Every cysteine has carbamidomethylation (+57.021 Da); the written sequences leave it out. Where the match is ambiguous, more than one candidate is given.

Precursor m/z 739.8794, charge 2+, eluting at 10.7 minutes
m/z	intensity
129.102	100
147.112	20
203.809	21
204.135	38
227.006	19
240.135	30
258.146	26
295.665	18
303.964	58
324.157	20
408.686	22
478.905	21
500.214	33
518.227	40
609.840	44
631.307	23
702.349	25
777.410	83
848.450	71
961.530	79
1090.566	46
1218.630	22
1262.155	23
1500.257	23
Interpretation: MEKELAGKESTAGK - 0.99
Chemical formula: C61H107N17O23S
Monoisotopic mass: 1477.7446 Da
Explained intensity: 69%
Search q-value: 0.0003
Protein: Junctional sarcoplasmic reticulum protein 1 (Jsrp1, Q3MI48)
Location: 70-83
Taxon: Mus musculus
Observed mass: 1477.744 Da
Order not fixed by the main ion series: M1-E2, G7-A12
Labelled peaks: y1 = 147.112, y2 = 204.135, y8 = 777.410, y9 = 848.450, y10 = 961.530, y11 = 1090.566, y12^2 = 609.840, b4 = 518.227, b5 = 631.307, b6 = 702.349, y1-H2O = 129.102, y3-NH3 = 258.146, b4-H2O = 500.214

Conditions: This sample is of Mus musculus origin. The enzyme used for digestion was trypsin. MS2 spectra: HCD, acquired on Q Exactive HF.